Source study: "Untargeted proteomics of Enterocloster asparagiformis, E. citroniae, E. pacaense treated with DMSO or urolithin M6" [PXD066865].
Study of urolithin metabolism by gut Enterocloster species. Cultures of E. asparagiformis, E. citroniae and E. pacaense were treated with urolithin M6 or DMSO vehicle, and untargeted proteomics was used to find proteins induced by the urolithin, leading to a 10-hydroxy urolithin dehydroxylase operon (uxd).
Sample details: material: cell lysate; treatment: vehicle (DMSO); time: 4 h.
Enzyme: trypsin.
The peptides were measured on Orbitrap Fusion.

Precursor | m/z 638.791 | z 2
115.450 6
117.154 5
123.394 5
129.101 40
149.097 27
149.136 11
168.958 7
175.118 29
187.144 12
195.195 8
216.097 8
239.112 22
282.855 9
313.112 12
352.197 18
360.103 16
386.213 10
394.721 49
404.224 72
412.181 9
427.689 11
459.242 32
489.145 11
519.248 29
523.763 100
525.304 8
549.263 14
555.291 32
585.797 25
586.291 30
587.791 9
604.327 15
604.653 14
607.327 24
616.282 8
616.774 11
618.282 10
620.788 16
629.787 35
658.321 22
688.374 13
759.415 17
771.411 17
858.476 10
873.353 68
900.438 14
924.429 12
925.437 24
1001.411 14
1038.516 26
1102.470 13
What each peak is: y1 +R 175.118, y3 +QT 404.224, y4 +D 519.248, y6^2 +LR 394.721, y7^2 +E 459.242, y8^2 +E 523.763, b3 +(+27.99)-SDE 360.103, b4 +E 489.145, b7 +LRD 873.353, b8 +Q 1001.411, b9 +T 1102.470, y3-H2O 386.213, y5-NH3 658.321, y6-NH3 771.411, parent-H2O^2 629.787
Likeliest peptide: (+27.99)-SDEELRDQTR
Match probability: 0.60
Could also be: S(+27.99)DEELRDQTR [0.25]
Positional isomers that this scan does not fully resolve.